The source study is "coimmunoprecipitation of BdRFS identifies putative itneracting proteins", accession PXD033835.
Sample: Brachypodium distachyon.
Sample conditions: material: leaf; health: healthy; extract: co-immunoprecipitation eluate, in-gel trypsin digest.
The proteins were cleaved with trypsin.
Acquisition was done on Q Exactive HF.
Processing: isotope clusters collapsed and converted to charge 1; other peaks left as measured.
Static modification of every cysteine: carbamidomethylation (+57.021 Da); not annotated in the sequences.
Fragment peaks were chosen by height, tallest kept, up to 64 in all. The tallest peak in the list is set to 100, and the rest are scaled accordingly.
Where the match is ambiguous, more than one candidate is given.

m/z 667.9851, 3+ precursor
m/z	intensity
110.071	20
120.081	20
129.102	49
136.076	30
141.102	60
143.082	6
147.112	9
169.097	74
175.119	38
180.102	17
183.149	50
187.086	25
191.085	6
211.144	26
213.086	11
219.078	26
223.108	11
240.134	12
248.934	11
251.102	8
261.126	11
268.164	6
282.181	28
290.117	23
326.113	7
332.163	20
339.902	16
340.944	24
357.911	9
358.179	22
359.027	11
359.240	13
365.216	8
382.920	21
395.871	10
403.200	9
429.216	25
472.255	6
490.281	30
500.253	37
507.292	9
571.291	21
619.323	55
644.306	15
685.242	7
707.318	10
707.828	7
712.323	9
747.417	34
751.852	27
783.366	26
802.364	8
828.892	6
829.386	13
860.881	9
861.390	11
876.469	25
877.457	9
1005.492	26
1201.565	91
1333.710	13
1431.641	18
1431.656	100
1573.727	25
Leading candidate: unidentified